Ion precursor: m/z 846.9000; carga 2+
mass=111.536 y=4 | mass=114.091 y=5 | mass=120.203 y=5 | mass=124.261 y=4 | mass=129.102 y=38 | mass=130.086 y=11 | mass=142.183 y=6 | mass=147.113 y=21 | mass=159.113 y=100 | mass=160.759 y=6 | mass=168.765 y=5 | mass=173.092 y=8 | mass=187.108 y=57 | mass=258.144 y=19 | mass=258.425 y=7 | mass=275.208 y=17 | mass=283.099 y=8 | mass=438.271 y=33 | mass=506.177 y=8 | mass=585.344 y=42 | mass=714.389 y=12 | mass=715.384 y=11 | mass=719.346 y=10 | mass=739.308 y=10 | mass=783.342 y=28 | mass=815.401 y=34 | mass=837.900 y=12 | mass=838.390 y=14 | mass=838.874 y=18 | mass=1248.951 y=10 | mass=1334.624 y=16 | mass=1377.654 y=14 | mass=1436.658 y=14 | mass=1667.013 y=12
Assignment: SVATDNM[+15.9949]MLEFYKK (about even, 55%) or SVATDNMM[+15.9949]LEFYKK (about even, 40%)
Protein: Rho GTPase-activating protein 44 (ARHGAP44, Q17R89)
Protein's organism: Homo sapiens
Annotation for the first candidate: y1-H2O (129.102), y1-NH3 (130.086), y1 (147.113), a2 (159.113), internal-AT (173.092), b2 (187.108), b3 (258.144), y2 (275.208), y3 (438.271), y4 (585.344), y5 (714.389), prec-H2O^2 (837.900), prec-NH3^2 (838.390), y10 (1334.624)

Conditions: Organism: Homo sapiens. Fragmentation was done with HCD.